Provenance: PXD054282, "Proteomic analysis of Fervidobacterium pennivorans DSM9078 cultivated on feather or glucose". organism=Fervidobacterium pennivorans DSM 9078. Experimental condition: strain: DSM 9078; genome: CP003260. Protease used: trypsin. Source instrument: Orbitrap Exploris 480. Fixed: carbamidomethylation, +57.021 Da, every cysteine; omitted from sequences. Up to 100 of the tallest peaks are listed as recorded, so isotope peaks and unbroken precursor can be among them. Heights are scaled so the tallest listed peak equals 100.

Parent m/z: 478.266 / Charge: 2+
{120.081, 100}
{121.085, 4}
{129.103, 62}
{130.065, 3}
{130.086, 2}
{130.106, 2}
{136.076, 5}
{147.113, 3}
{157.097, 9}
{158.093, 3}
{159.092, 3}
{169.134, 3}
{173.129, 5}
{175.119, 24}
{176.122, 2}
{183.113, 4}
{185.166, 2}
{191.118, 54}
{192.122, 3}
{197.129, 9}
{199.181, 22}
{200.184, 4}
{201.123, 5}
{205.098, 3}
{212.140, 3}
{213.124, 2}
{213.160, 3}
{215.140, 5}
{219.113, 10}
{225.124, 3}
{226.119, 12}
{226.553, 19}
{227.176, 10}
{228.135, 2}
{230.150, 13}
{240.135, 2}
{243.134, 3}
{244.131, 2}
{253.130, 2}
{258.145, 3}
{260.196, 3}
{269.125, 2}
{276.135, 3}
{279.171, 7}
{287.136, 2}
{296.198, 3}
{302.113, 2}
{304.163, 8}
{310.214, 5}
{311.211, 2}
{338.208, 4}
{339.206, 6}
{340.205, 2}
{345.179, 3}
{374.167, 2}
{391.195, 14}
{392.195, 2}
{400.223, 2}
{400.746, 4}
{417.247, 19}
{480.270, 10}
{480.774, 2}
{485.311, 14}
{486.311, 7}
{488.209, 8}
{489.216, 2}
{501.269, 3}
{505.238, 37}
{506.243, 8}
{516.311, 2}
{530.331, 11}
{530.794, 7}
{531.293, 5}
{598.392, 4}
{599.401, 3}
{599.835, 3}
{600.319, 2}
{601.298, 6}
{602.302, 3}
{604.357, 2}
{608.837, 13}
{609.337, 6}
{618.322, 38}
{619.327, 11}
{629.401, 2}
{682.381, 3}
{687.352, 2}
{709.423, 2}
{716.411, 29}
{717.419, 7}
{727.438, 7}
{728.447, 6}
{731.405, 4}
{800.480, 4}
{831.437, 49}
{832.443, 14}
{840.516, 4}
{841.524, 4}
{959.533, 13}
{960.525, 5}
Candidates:
- [Gln->pyro-Glu]-QLILNSER (0.99)
Modified residues: cyclisation to pyroglutamate on the N-terminus; Elemental formula: C41H70N12O14; Cleavages seen: 6 of 7; Protein match: Chaperone protein DnaK (dnaK, H9UDN2); Protein's organism: Fervidobacterium pennivorans; Order not fixed by the main ion series: Q1-L2
Peak labels: 175.119: y1 | 304.163: y2 | 391.195: y3 | 505.238: y4 | 618.322: y5 | 731.405: y6 | 225.124: b2 | 338.208: b3 | 158.093: y1-17 | 287.136: y2-17 | 374.167: y3-17 | 488.209: y4-17 | 601.298: y5-17 | 197.129: a2 | 310.214: a3 | 176.122: y1 iso1 | 392.195: y3 iso1 | 489.216: y4-17 iso1 | 506.243: y4 iso1 | 602.302: y5-17 iso1 | 619.327: y5 iso1
Another precursor seems to contribute: ILELPQIK, charge 2, m/z 477.31; its peaks: 147.113: y1 | 227.176: b2 | 260.196: y2 | 485.311: y4 | 598.392: y5 | 727.438: y6 | 840.516: y7